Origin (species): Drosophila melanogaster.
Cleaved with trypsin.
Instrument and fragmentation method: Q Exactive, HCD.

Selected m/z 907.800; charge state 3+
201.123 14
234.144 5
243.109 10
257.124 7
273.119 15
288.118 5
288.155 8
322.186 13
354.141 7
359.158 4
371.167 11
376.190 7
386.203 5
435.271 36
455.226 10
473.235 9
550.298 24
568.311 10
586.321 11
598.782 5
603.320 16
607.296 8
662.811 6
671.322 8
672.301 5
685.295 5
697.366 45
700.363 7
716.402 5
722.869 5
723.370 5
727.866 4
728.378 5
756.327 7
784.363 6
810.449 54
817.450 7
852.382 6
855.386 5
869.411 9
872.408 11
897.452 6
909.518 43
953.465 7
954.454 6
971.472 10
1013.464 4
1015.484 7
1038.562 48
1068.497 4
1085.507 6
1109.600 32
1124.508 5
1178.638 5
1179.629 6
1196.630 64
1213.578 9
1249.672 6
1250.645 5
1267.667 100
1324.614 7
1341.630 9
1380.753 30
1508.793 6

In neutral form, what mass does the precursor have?
2720.378 Da, from (m/z − 1.00728) × 3.

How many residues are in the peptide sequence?
Residue count: 25.

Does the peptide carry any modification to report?
No modification to report.

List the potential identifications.
SISGQLNGDVNQQIASAEVIFDIFR (99%)

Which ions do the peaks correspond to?
mz,ion
201.123,b2
243.109,internal NQ
257.124,internal QQ
273.119,internal SGQ
288.118,internal SAE
288.155,b3
322.186,y2
359.158,internal ASAE
371.167,internal NQQ
386.203,internal ISGQ
435.271,y3
455.226,b5-H2O
473.235,b5
550.298,y4
568.311,b6-H2O
586.321,b6
697.366,y5
700.363,b7
810.449,y6
855.386,b9-NH3
872.408,b9
909.518,y7
953.465,b10-H2O
954.454,b10-NH3
971.472,b10
1038.562,y8
1068.497,b11-NH3
1109.600,y9
1196.630,y10
1213.578,b12
1250.645,y11-NH3
1267.667,y11
1324.614,b13-NH3
1341.630,b13
1380.753,y12

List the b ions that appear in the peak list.
b2, b3, b5, b6, b7, b9, b10, b12 and b13.

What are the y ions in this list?
y2, y3, y4, y5, y6, y7, y8, y9, y10, y11 and y12.

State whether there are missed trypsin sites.
No site was missed.